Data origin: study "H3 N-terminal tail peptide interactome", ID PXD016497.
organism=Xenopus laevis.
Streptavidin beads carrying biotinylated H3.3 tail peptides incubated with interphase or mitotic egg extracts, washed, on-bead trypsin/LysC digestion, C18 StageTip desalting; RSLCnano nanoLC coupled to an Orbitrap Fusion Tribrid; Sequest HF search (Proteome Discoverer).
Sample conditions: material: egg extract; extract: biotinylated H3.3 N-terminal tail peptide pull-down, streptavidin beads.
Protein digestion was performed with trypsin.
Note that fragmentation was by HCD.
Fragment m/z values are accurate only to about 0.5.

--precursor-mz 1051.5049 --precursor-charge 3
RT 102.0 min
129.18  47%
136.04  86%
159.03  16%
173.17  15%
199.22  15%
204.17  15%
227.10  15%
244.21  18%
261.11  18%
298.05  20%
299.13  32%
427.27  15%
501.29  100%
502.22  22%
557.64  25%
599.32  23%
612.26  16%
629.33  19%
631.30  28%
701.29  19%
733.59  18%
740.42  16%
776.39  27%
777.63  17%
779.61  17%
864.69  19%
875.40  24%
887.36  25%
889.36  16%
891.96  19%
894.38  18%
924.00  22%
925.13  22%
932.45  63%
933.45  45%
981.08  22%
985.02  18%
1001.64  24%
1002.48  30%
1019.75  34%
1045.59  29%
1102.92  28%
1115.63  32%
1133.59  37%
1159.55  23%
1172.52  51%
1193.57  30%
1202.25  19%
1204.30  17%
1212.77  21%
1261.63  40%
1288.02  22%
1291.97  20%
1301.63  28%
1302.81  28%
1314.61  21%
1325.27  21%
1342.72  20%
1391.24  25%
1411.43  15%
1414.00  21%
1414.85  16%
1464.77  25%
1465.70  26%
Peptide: YYSNAFSDADRQDSINLFLGVFQPAEGK
How sure: 99%
Alternatives: -
Molecular formula: C142H206N36O46
Calculated mass: 3151.4887 Da
Precursor mass error: +1.3 ppm
Bonds covered: 11 of 27
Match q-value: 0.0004
Precursor neutral mass: 3151.493 Da
What each peak is:
- y(1)-H2O, 129.18
- Imm-Y, 136.04
- y(2), 204.17
- a(2), 299.13
- y(5), 501.29
- y(5) M+1, 502.22
- b(5), 599.32
- y(6)-NH3, 612.26
- y(6), 629.33
- y(7), 776.39
- y(8), 875.40
- y(9), 932.45
- y(9) M+1, 933.45
- b(17)^2, 981.08
- b(9)-NH3, 1002.48
- y(10), 1045.59
- y(22)^2, 1204.30
- y(26)^2, 1414.00